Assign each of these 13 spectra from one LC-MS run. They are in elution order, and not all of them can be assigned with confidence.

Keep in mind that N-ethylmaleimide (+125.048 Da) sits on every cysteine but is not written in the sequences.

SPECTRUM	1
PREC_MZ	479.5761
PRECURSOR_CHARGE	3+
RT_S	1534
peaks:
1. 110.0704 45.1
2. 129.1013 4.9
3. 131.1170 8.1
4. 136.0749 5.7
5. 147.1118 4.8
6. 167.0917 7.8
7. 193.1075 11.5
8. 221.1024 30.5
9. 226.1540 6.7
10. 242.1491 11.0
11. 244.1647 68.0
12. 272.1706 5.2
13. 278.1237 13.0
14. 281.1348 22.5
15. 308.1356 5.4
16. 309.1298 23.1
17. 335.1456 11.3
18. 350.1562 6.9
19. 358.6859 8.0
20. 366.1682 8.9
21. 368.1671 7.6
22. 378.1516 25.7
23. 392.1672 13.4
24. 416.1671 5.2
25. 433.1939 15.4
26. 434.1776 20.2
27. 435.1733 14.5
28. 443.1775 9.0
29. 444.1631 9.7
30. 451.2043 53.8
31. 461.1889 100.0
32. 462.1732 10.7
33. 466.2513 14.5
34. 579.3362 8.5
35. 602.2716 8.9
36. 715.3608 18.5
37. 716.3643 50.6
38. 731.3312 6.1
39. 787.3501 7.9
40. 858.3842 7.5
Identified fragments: 110.0704 imm(H), 129.1013 y1-H2O, 136.0749 imm(Y), 147.1118 y1, 167.0917 y3²⁺, 787.3501 y7
Sequence: KAHEAIGAYYDAK (90%)
PTMs: none
Explained intensity: 11%

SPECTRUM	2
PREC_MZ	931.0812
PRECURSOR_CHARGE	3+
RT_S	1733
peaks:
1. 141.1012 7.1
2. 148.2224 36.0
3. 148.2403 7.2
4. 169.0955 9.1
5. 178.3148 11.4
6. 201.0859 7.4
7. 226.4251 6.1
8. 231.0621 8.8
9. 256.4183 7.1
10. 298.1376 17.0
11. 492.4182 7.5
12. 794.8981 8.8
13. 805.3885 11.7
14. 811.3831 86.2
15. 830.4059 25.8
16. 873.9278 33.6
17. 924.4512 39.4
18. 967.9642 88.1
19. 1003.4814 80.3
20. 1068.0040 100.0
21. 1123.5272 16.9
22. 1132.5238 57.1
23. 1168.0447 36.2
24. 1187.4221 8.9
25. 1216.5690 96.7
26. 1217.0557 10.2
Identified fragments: 141.1012 PA-CO internal, 169.0955 PA internal, 201.0859 AE internal, 231.0621 b2, 298.1376 EPA internal, 794.8981 y18²⁺, 811.3831 y27³⁺, 830.4059 y19²⁺, 873.9278 y20²⁺, 924.4512 y21²⁺, 967.9642 y22²⁺, 1003.4814 y23²⁺, 1068.0040 y24²⁺, 1123.5272 y25-H2O²⁺, 1132.5238 y25²⁺, 1168.0447 y26²⁺, 1216.5690 y27²⁺
Sequence: DDEPAEEASTSASAASSSQAGGSGAAPARR (90%)
PTMs: none
Explained intensity: 87%
From protein: Proteophosphoglycan ppg4 (FGENESH: predicted gene_1.304, A0A0K3C6G3)
Taxon: Rhodotorula toruloides

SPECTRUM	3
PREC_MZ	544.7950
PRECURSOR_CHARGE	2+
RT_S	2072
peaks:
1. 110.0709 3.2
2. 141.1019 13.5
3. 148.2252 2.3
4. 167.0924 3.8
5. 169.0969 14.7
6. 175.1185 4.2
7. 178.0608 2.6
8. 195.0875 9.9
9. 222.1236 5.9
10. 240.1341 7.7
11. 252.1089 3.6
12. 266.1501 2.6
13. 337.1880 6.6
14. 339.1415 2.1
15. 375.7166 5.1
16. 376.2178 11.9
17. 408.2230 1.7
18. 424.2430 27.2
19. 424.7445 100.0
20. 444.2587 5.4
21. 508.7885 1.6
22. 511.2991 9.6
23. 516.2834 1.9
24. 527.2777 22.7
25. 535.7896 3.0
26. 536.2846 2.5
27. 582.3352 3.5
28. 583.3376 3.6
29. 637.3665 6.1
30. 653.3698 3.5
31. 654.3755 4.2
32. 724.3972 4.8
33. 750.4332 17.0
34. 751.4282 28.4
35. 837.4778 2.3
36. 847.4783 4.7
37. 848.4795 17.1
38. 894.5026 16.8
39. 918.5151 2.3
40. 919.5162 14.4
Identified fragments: 110.0709 imm(H), 167.0924 a2, 175.1185 y1, 195.0875 b2, 252.1089 b3, 516.2834 y9²⁺, 535.7896 p-H2O²⁺, 536.2846 p-NH3²⁺, 724.3972 y6, 837.4778 y7, 894.5026 y8
Sequence: GHGLTYLTAR (90%)
PTMs: none
Explained intensity: 14%

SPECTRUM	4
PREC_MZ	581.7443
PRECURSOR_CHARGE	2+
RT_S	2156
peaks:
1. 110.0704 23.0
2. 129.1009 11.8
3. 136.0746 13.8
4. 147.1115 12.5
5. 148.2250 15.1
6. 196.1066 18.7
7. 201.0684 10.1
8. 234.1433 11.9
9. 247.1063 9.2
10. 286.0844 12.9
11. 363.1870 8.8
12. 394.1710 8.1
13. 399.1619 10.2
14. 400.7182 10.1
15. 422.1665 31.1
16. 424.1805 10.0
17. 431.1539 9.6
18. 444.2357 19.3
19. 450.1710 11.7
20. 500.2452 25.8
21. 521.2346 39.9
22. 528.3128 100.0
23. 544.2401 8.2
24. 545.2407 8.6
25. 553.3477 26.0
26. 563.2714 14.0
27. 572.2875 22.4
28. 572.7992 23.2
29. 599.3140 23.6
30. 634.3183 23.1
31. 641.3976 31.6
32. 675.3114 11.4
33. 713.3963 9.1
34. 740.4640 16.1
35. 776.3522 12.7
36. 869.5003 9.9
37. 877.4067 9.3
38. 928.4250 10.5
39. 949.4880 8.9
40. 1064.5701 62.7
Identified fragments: 110.0704 imm(H), 136.0746 imm(Y), 201.0684 a1, 286.0844 b2, 399.1619 y3, 675.3114 y5, 776.3522 y6, 877.4067 y7
Sequence: CGTTYLHNE (90%)
PTMs: only the fixed ones
Explained intensity: 14%

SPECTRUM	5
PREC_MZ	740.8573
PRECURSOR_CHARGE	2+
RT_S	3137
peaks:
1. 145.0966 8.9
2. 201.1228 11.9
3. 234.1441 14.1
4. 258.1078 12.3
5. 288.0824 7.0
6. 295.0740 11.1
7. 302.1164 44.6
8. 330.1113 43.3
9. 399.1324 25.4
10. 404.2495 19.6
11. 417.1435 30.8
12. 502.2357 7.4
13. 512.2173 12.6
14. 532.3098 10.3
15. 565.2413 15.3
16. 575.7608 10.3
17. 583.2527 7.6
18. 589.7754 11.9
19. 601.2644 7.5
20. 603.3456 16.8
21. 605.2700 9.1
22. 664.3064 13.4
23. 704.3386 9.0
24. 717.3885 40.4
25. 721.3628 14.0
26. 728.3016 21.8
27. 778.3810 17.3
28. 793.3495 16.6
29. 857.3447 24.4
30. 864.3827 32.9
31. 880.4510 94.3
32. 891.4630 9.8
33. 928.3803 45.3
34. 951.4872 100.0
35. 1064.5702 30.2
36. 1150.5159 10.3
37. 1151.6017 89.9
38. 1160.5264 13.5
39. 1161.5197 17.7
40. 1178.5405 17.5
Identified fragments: 201.1228 SL internal, 234.1441 y2, 302.1164 a2, 330.1113 b2, 399.1324 b3-H2O, 404.2495 y4, 417.1435 b3, 512.2173 b4-H2O, 532.3098 y5, 583.2527 b5-H2O, 601.2644 b5, 603.3456 y6, 717.3885 y7, 880.4510 y8, 951.4872 y9, 1064.5702 y10, 1151.6017 y11
Sequence: TCSLAYNAQGLSK (99%)
PTMs: only the fixed ones
Explained intensity: 63%

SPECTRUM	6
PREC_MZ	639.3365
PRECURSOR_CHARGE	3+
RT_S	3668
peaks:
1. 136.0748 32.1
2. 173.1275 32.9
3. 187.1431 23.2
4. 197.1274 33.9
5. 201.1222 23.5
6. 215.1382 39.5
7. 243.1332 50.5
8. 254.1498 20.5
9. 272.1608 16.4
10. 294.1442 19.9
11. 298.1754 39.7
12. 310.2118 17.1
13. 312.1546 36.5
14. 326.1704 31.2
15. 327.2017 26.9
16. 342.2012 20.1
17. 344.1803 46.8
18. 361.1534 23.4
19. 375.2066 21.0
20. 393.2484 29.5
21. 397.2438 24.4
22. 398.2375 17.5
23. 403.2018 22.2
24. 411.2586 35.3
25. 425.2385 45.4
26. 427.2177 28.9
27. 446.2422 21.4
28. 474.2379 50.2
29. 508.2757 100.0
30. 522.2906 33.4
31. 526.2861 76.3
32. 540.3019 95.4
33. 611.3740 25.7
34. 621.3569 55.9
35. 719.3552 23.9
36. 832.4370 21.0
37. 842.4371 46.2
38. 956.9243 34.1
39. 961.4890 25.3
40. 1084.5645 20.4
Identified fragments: 719.3552 y6, 832.4370 y7, 842.4371 b7, 961.4890 y8, 1084.5645 b9
Sequence: SRVEQLELELTDEQVK (90%)
PTMs: none
Explained intensity: 10%

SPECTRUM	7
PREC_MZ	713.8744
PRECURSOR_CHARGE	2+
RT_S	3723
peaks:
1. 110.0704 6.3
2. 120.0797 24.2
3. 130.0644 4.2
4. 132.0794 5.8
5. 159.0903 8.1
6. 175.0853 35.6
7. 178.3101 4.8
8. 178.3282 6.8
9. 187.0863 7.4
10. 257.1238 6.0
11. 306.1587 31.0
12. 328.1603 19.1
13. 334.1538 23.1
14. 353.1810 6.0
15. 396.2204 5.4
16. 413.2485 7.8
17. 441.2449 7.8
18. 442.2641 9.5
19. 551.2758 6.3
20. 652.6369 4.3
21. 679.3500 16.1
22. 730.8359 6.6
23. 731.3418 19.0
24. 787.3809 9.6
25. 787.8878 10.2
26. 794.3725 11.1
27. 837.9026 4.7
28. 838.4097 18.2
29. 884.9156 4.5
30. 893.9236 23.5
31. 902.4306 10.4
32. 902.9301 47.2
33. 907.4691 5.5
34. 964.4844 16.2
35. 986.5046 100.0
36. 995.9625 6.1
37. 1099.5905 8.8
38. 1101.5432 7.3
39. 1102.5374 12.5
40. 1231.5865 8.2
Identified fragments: 159.0903 imm(W), 257.1238 b3, 328.1603 b4, 413.2485 a5, 441.2449 b5, 986.5046 y8, 1099.5905 y9
Sequence: GAQALPWAEVTQR (90%)
PTMs: none
Explained intensity: 27%
Likely also present: FWETITEEHGIDGQGVYR (3+, m/z 713.00): 334.1538 b2, 679.3500 y6, 794.3725 y7, 964.4844 y9, 1101.5432 y10

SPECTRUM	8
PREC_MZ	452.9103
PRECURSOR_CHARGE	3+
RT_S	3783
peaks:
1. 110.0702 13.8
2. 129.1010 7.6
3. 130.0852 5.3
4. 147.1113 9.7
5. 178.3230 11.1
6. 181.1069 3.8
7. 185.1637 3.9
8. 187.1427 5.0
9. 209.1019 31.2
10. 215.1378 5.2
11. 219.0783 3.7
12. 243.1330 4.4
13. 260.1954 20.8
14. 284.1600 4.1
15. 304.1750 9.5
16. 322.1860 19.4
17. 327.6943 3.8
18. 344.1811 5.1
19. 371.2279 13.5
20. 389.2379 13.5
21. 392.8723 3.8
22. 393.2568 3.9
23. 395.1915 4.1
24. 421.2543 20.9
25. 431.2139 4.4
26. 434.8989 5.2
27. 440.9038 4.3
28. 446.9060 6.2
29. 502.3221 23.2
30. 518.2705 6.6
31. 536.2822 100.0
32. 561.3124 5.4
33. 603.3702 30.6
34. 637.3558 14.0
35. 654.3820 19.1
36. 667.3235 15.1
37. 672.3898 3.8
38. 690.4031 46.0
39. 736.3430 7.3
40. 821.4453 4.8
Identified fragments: 110.0702 imm(H), 129.1010 y1-H2O, 130.0852 y1-NH3, 147.1113 y1, 181.1069 a2, 187.1427 TI-CO internal, 209.1019 b2, 215.1378 TI internal, 219.0783 MS internal, 243.1330 IE internal, 260.1954 y2, 304.1750 b3-H2O, 322.1860 b3, 344.1811 TIE internal, 371.2279 y3-H2O, 389.2379 y3, 393.2568 a4, 421.2543 b4, 431.2139 STIE internal, 446.9060 p-H2O³⁺, 502.3221 y4, 518.2705 y9²⁺, 536.2822 b5, 603.3702 y5, 667.3235 b6, 672.3898 y6-H2O, 690.4031 y6, 736.3430 b7-H2O, 821.4453 y7
Sequence: HALVDMSTIELK (99%)
PTMs: none
Explained intensity: 85%

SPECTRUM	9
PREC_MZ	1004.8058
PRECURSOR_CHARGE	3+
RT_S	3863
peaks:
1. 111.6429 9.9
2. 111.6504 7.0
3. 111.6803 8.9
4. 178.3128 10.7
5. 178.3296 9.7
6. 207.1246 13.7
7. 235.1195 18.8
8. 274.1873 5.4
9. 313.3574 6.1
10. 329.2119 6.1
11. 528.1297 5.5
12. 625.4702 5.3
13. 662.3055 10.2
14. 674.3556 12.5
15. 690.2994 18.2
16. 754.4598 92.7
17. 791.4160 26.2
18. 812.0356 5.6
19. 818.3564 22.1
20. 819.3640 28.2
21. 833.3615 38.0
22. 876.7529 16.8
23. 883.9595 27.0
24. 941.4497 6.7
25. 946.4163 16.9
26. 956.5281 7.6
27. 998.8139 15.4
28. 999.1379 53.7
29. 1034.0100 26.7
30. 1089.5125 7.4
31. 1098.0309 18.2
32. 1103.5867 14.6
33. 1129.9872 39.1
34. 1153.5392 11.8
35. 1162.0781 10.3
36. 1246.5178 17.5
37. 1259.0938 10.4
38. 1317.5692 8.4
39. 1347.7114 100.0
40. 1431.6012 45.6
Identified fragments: 207.1246 PH-CO internal, 235.1195 PH internal, 329.2119 y6²⁺, 662.3055 a6, 674.3556 y12²⁺, 690.2994 b6, 754.4598 y7, 791.4160 y14²⁺, 818.3564 b7, 833.3615 b15²⁺, 883.9595 y16²⁺, 946.4163 b8, 956.5281 y9, 998.8139 p-H2O³⁺, 999.1379 p-NH3³⁺, 1034.0100 y19²⁺, 1089.5125 y20-NH3²⁺, 1098.0309 y20²⁺, 1103.5867 y10, 1129.9872 b20²⁺, 1153.5392 y21-NH3²⁺, 1162.0781 y21²⁺, 1246.5178 b11, 1259.0938 y23²⁺, 1317.5692 b12, 1347.7114 y12, 1431.6012 b13
Sequence: [-17.0265]-QQQQGHQQGQDANPHPFFSDPAILNAR (99%)
PTMs: cyclisation to pyroglutamate on the N-terminus
Explained intensity: 85%

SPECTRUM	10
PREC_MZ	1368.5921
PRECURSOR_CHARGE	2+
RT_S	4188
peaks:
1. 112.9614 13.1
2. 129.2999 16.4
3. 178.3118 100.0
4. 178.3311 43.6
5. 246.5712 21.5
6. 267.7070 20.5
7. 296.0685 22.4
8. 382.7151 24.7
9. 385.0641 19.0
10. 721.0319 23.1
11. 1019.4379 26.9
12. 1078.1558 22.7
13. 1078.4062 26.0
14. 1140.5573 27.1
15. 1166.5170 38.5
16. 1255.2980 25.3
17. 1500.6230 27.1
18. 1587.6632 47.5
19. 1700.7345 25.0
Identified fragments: 1019.4379 y9, 1166.5170 y10, 1500.6230 y13, 1587.6632 y14, 1700.7345 y15
Sequence: WAGELGSGDYLSNGYFSSEDQNSPR (60%); other (40%)

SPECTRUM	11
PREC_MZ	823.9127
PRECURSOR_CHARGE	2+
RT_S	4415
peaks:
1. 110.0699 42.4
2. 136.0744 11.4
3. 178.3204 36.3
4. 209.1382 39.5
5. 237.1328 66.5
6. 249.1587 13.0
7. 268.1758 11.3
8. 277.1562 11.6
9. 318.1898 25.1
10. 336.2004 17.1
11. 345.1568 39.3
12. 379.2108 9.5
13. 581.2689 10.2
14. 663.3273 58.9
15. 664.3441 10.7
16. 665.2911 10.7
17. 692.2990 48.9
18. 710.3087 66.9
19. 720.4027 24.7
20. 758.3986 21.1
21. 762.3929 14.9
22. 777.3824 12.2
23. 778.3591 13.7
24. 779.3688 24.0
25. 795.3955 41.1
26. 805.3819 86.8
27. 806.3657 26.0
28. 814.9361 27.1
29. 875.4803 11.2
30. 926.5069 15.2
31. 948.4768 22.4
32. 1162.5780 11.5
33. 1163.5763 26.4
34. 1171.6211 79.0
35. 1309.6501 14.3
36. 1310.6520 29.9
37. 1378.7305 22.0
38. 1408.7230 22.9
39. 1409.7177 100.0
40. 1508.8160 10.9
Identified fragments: 136.0744 imm(Y), 345.1568 b3, 663.3273 y5, 758.3986 y13²⁺, 762.3929 y6, 875.4803 y7, 1171.6211 y10, 1309.6501 b12
Sequence: MVNMPAQIVPPMYR (99%)
PTMs: none
Explained intensity: 21%

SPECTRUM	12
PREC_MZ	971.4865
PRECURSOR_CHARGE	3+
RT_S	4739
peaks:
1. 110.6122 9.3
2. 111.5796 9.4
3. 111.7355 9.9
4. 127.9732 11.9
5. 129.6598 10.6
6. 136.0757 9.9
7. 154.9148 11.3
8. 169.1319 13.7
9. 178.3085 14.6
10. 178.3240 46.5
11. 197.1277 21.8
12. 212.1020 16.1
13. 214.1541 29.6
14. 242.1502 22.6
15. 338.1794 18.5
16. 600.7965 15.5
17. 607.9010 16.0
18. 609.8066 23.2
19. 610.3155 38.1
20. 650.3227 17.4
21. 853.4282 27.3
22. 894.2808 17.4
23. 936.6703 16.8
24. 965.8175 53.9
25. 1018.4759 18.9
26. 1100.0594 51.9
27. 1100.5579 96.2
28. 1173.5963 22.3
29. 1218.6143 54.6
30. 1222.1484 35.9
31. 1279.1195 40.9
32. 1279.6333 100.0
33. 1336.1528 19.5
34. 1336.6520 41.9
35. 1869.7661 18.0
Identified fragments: 214.1541 a2, 242.1502 b2, 338.1794 b3-H2O, 600.7965 y10-H2O²⁺, 609.8066 y10²⁺, 965.8175 p-NH3³⁺, 1100.0594 y20²⁺, 1100.5579 y20²⁺ iso1, 1173.5963 y21²⁺, 1218.6143 y10, 1279.1195 y23²⁺, 1336.1528 y24²⁺, 1336.6520 y24²⁺ iso1
Sequence: QINPNFPVTQAIQGADPEEVFEANRK (60%); other (40%)

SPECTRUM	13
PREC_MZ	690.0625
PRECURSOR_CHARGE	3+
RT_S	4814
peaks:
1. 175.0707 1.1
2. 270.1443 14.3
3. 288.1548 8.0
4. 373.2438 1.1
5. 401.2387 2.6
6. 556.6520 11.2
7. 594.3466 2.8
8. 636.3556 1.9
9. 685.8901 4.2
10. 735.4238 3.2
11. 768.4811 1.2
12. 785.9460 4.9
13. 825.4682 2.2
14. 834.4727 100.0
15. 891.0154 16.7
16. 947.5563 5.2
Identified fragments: 175.0707 b2, 270.1443 b3-H2O, 288.1548 b3, 373.2438 a4, 401.2387 b4, 594.3466 y16³⁺, 636.3556 y11²⁺, 685.8901 y12²⁺, 735.4238 y13²⁺, 768.4811 y6, 785.9460 y14²⁺, 834.4727 y15²⁺, 891.0154 y16²⁺, 947.5563 y17²⁺
Sequence: SSILPTVVSLSTDRIPNIR (90%)
PTMs: none
Explained intensity: 93%

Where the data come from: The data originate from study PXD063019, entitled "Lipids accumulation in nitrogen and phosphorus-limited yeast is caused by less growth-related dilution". Species listed for the study: Yarrowia lipolytica and Rhodotorula toruloides. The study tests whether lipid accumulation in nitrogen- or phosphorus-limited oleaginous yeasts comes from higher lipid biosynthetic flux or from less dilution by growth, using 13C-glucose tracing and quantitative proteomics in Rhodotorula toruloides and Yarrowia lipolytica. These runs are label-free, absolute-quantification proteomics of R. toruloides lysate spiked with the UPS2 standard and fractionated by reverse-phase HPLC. The sample: strain: IFO0880; material: cells; method: label-free data-dependent acquisition, Orbitrap Fusion Lumos. Protease used: trypsin. How were the ions fragmented? By HCD.